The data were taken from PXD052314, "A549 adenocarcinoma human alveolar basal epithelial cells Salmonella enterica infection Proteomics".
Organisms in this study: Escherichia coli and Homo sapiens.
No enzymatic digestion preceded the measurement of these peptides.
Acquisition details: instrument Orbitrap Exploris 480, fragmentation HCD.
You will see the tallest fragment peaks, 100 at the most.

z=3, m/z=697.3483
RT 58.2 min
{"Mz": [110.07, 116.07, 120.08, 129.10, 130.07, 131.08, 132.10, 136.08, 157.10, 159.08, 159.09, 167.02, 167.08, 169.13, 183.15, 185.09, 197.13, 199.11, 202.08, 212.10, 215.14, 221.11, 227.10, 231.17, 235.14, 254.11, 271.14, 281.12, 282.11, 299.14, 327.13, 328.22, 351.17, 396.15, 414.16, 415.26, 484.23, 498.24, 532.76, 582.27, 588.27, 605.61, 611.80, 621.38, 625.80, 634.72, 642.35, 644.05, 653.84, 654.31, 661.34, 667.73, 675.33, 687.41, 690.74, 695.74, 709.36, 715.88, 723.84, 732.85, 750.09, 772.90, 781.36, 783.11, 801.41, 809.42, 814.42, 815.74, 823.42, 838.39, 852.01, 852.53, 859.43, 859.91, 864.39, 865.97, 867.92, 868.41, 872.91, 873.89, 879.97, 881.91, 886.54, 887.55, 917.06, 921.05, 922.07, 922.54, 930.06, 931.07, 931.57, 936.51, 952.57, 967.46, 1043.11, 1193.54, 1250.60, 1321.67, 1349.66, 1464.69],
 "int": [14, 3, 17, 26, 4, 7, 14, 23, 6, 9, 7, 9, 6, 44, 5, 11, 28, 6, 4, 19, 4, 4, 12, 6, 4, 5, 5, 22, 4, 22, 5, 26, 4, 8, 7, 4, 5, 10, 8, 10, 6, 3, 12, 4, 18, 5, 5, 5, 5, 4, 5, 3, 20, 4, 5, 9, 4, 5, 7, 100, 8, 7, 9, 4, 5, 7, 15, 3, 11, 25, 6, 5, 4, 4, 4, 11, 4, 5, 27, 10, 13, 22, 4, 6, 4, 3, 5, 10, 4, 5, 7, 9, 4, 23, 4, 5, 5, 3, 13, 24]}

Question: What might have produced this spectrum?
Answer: SALGSHREEPWVDPNSPVL, secure, 99%

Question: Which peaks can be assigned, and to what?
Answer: 132.10 is y(1), 231.17 is y(2), 328.22 is y(3), 415.26 is y(4), 159.08 is b(2), 967.46 is b(9), 484.23 is b(9)++, 532.76 is b(10)++, 1250.60 is b(11), 625.80 is b(11)++, 1349.66 is b(12), 675.33 is b(12)++, 1464.69 is b(13), 732.85 is b(13)++, 838.39 is b(15)++, 881.91 is b(16)++, 823.42 is y(8)-NH3, 723.84 is b(13)-H2O++, 872.91 is b(16)-H2O++, 131.08 is a(2), 1321.67 is a(12), 157.10 is int. SP-CO, 167.08 is int. SP-H2O, 169.13 is int. PV-CO, 185.09 is int. SP, 197.13 is int. PV, 199.11 is int. EP-CO, 202.08 is int. NS, 212.10 is int. PN, 227.10 is int. EP, 281.12 is int. PNS-H2O, 299.14 is int. PNS, 327.13 is int. DPN, 414.16 is int. DPNS, 498.24 is int. PWVD, 110.07 is imm H, 159.09 is imm W

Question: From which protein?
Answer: Aldo-keto reductase family 1 member C1 (AKR1C1, Q04828, Homo sapiens), residues 217 to 235 (shared; other genes: 1).